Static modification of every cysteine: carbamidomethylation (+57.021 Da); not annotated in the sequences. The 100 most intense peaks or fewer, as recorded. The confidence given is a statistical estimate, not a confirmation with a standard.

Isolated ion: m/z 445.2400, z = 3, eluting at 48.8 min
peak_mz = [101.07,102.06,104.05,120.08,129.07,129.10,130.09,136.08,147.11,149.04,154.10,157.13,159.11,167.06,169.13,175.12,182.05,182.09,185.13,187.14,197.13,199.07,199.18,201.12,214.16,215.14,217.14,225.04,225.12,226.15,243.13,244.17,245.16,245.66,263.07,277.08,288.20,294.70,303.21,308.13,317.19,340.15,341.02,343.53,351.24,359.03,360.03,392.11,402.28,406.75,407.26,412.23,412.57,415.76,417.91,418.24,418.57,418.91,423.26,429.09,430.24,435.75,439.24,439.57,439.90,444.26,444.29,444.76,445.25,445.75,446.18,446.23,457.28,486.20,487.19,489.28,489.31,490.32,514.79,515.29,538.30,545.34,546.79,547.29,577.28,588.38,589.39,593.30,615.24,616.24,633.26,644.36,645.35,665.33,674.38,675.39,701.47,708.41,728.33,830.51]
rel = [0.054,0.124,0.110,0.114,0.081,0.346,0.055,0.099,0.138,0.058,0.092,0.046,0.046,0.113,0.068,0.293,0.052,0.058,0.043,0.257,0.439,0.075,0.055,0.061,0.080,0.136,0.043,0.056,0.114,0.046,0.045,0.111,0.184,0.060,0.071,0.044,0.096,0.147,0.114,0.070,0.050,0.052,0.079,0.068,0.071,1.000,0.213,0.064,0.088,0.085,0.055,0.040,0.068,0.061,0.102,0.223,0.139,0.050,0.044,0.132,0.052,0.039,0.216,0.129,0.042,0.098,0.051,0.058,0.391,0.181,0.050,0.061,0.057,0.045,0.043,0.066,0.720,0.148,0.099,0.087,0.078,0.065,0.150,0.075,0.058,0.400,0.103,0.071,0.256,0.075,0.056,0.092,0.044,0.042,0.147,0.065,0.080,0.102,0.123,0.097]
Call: QLDM[Oxidation]ELVSVKR
Confidence: 0.90
Modifications: oxidation on M4 | Calculated monoisotopic mass: 1332.7071 Da | Share of listed intensity explained: 40% | Bonds covered: 9 of 10 | From protein: REST corepressor 1 (RCOR1, Q9UKL0) | Species: Homo sapiens | Precursor neutral mass: 1332.698 Da
Identified fragments: 101.07 a1 | 102.06 E immonium | 104.05 M immonium | 175.12 y1 | 214.16 a2 | 225.12 b2-NH3 | 245.16 y4(2+) | 245.66 y4(2+) 13C | 294.70 y5(2+) | 303.21 y2 | 340.15 b3-NH3 | 351.24 y6(2+) | 392.11 internal DM[Oxidation]E | 402.28 y3 | 406.75 y7-H2O(2+) | 407.26 y7-H2O(2+) 13C | 415.76 y7(2+) | 439.24 precursor-H2O(3+) | 439.57 precursor-H2O(3+) 13C | 439.90 precursor-H2O(3+) 13C2 | 457.28 y8-CH4SO(2+) | 486.20 b4-H2O | 487.19 b4-NH3 | 489.28 y8(2+) | 489.31 y4 | 490.32 y4 13C | 514.79 y9-CH4SO(2+) | 515.29 y9-CH4SO(2+) 13C | 546.79 y9(2+) | 547.29 y9(2+) 13C | 588.38 y5 | 589.39 y5 13C | 615.24 b5-H2O | 633.26 b5 | 701.47 y6 | 728.33 b6-H2O | 830.51 y7

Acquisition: The sample originates from Homo sapiens. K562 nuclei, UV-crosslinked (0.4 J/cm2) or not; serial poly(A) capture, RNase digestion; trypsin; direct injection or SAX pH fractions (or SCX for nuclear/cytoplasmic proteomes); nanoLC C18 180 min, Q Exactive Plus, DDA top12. Recorded for this sample: strain: K562; material: nuclear fraction; extract: total protein; method: nanoLC-MS/MS Q Exactive Plus, data-dependent. The digestion used trypsin. The technique used to fragment the peptides was HCD.